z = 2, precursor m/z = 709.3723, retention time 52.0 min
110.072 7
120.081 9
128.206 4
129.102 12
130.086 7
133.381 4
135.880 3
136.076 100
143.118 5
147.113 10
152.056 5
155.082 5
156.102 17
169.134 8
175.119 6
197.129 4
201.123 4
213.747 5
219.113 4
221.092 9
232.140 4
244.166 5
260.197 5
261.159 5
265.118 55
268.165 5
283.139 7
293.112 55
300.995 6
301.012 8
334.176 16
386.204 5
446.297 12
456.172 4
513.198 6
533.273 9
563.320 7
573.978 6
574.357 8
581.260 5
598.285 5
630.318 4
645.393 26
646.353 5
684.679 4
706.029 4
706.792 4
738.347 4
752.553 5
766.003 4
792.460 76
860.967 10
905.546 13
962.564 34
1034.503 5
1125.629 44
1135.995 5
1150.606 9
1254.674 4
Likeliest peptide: YEYGIFAQK(cm)IK 0.75; other 0.25
Observed mass: 1416.730 Da
Peak assignments:
120.081 imm F
129.102 y1-H2O
130.086 y1-NH3
136.076 imm Y
147.113 y1
219.113 int. FA
221.092 int. YG
260.197 y2
261.159 int. IF
265.118 a2
293.112 b2
334.176 int. YGI
386.204 int. AQK(cm)
446.297 y3
456.172 b3
513.198 b4
533.273 int. FAQK(cm)
563.320 y9^2
574.357 y4
645.393 y5
792.460 y6
905.546 y7
962.564 y8
1125.629 y9
1254.674 y10

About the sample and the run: Sample from Frankliniella sp. BIOUG14947-G11. Survey of lysine lactylation across the proteome of the western flower thrips, a vector of plant viruses. Whole thrips proteins were digested and lactylated peptides were enriched with an anti-lactyllysine antibody; there are no experimental groups. Cleavage enzyme: trypsin. Fragmentation by HCD; spectra measured on Q Exactive HF.